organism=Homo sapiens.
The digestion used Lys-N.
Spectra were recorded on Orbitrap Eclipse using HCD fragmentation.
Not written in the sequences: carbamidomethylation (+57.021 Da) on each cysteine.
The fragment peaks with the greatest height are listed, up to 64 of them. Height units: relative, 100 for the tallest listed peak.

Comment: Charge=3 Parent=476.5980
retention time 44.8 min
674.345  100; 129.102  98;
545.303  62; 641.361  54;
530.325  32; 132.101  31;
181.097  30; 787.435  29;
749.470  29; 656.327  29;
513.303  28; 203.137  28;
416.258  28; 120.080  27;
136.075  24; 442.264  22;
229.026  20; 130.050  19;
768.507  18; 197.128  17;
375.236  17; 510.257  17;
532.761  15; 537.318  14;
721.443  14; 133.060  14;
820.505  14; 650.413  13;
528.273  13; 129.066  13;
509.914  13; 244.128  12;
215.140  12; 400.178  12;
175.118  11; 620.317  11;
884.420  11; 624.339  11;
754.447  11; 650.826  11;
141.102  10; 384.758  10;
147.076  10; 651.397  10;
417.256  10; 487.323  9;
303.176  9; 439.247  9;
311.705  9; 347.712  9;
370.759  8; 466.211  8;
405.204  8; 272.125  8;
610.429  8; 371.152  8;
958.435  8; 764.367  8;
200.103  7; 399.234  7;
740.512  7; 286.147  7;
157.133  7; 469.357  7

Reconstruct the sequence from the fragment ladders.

The precursor ion (m/z 476.5980, charge 3+) has a neutral mass of 1426.772 Da.

Starting from water plus a proton (19.018), the y series reads from the C-terminus:
y1 147.076: +128.058 = Q
y2 303.176: +156.100 = R
y3 416.258: +113.082 = L/I
y4 545.303: +129.045 = E
y5 674.345: +129.042 = E
y6 787.435: +113.090 = L/I
Difference between MH+ and the last y ion: 640.34 = a gap, not read here

The b series goes from the N-terminus, and its starting value is a proton (1.007):
b ion 442.264: +441.257 = a gap, not read here
b ion 513.303: +71.039 = A
b ion 641.361: +128.058 = Q
b ion 754.447: +113.086 = L/I

Combined: (441.257 Da)AQLEELRQ. These steps give only the mass of each gap. Read L as L or I.

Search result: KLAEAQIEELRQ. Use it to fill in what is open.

KLAE accounts for the 441.257 gap (calc. 441.259).
Calculated mass 1426.778 Da; observed 1426.772 Da.

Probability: 99%
Explained peaks:
  147.076 y1
  303.176 y2
  416.258 y3
  545.303 y4
  674.345 y5
  787.435 y6
  442.264 b4
  513.303 b5
  641.361 b6
  754.447 b7
  129.066 y1-H2O
  130.050 y1-NH3
  286.147 y2-NH3
  399.234 y3-NH3
  528.273 y4-NH3
  656.327 y5-H2O
  624.339 b6-NH3
  272.125 internal AEA